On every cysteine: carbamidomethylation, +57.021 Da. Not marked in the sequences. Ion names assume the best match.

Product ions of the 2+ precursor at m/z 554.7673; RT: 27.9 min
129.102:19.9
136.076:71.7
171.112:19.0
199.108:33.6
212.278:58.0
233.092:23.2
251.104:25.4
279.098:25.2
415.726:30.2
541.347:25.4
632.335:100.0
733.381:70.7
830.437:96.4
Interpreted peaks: y5 at 632.34, y7 at 830.44, immonium Y at 136.08, y6 at 733.38, internal-PT at 199.11, y7²⁺ at 415.73, a2 at 251.10, b2 at 279.10, internal-PT-CO at 171.11
Candidate peptides:
  YDPTTVQER | 0.90
Monoisotopic mass: 1107.5197 Da | Explained intensity: 79% | Cleavages seen: 3 of 8 | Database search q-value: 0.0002 | From protein: DNA polymerase I (polA, A0AAJ6ARJ9) | Residues: 158-166

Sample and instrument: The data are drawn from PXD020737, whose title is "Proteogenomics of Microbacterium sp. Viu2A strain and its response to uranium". Taxonomy: Microbacterium sp. Shotgun proteomics of the bacterium Microbacterium sp. Viu2A exposed to 10 µM uranyl nitrate versus an unexposed control. Cells were sampled 30 min, 4 h and 24 h after exposure, and proteins were identified against a database derived from the strain's complete genome. Recorded for this sample: strain: Viu2A. Enzyme: trypsin. Acquisition instrument: Q Exactive HF.